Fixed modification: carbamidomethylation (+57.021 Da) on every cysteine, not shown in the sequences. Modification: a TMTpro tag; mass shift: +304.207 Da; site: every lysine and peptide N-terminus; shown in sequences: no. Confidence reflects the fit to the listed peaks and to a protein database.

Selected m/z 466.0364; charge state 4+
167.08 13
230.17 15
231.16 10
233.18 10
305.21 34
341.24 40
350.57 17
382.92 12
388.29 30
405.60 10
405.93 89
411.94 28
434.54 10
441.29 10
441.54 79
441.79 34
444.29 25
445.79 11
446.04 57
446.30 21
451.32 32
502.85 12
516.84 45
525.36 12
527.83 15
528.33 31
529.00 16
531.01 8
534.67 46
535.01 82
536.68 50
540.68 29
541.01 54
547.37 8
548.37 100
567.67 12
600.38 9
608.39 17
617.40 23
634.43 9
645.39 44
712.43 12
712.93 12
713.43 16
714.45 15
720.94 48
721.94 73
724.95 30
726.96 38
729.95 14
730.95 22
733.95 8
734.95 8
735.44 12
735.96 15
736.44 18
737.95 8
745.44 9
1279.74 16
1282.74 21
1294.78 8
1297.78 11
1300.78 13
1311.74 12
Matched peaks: y1+ +K at 451.32; y2+ +P at 548.37; b1++ +R at 231.16; b3+ +VG at 617.40; b4++ +K at 525.36; b4+++ at 350.57; b5+++ +P at 382.92; y4-H3PO4+ at 714.45; b3-NH3+ at 600.38; b4-NH3++ at 516.84; b6-H3PO4++ at 608.39; prec-H3PO4++++ at 441.54; intact tag at 305.21; prec-H3PO4++++ 13C at 441.79
First choice: RVGKPS(ph)PK
Reliability: 0.99
Chemical formula: C62[13C]21H145N16[15N]6O22P | Monoisotopic mass: 1860.1168 Da | Cleavages seen: 6 of 7 | Taxon: Homo sapiens | Observed mass: 1860.116 Da | Order taken from the database: V2-G3

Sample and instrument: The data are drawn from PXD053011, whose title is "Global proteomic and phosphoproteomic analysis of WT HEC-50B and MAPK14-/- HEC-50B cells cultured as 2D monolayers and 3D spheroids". This one is from Homo sapiens. Experimental condition: strain: HEC-50B; material: cells; time: 12 days culture; extract: phosphopeptides (Fe-NTA enrichment); mixed conditions: wild type and MAPK14 knockout, 2D monolayer and 3D spheroid; fraction: 2. Protein digestion was performed with trypsin. The instrument was Orbitrap Exploris 480, and the fragmentation method was HCD.